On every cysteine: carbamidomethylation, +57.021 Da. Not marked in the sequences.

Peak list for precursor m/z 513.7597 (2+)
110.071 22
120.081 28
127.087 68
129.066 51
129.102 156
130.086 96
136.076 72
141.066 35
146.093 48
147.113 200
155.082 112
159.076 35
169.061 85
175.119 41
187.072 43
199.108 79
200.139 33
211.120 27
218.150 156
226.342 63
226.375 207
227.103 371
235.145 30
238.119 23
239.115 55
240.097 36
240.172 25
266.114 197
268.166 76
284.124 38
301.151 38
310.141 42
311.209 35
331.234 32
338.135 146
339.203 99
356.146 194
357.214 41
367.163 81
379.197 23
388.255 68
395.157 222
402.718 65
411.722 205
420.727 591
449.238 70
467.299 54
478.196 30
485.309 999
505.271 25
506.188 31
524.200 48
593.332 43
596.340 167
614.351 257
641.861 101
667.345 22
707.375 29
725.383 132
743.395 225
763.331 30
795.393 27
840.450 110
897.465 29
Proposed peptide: EGPEEPGLAK (0.99)
Modified residues: none | Chemical formula: C44H71N11O17 | Calculated mass: 1025.5029 Da | Mass error: +1.9 ppm | Protein match: Protein FAM83H (FAM83H, Q6ZRV2) | Protein's organism: Homo sapiens | Order not shown by the fragments: none
Fragment annotation: 127.09 internal-GP-CO; 129.10 y1-H2O; 130.09 y1-NH3; 147.11 y1; 155.08 internal-GP; 159.08 a2; 169.06 b2-H2O; 187.07 b2; 199.11 internal-PE-CO; 200.14 y2-H2O; 218.15 y2; 227.10 internal-PE; 266.11 b3-H2O; 268.17 internal-PGL; 284.12 b3; 331.23 y3; 338.14 internal-PEE-H2O; 339.20 internal-PGLA; 356.15 internal-PEE; 388.26 y4; 395.16 b4-H2O; 411.72 y8-H2O^2; 420.73 y8^2; 449.24 y9^2; 485.31 y5; 524.20 b5-H2O; 596.34 y6-H2O; 614.35 y6; 725.38 y7-H2O; 743.40 y7; 840.45 y8; 897.47 y9

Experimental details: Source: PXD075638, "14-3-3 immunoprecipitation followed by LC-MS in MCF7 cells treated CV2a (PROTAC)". Sample organism: Homo sapiens. Pan-14-3-3 antibody immunoprecipitation from 1 mg lysate on protein A/G magnetic beads, on-bead trypsin digestion, C18 desalting; nanoLC C18 50 cm, 68 min gradient, Orbitrap Exploris 480, DDA HCD positive mode. Sample conditions: strain: MCF7; material: cells; extract: pan-14-3-3 immunoprecipitation. The proteins had been digested by trypsin. Precursors were fragmented using HCD; instrument: Orbitrap Exploris 480.